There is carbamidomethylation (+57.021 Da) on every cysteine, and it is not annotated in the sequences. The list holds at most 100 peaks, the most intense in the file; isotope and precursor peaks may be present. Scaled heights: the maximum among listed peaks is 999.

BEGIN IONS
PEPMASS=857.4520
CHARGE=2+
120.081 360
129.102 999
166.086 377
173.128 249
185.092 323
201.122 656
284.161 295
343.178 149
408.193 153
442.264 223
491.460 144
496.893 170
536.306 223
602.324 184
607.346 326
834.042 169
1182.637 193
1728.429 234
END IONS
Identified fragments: 166.09 is y(1) | 536.31 is y(4) | 607.35 is y(5) | 1182.64 is y(10) | 201.12 is b(2) | 284.16 is b(3)-H2O | 173.13 is a(2) | 442.26 is internal-AKEL | 120.08 is imm. F
Proposed peptide: LSTTEFTDLVAKELF
Confidence: strong, 90%
Modifications: none; Elemental formula: C79H124N16O26; Calculated mass: 1712.8873 Da; Bond coverage: 5 of 14; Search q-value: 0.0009; Organism: Nitrososphaera viennensis

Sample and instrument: Organism(s): Nitrososphaera viennensis EN76. Conditions of this sample: strain: EN76; material: cells; treatment: copper limitation (TETA chelator); time: 13 days; extract: TRIzol protein extract. Protein cleavage by trypsin. Recorded on Q Exactive Plus. Fragment m/z values are singly charged equivalents where a charge could be assigned, and as recorded otherwise.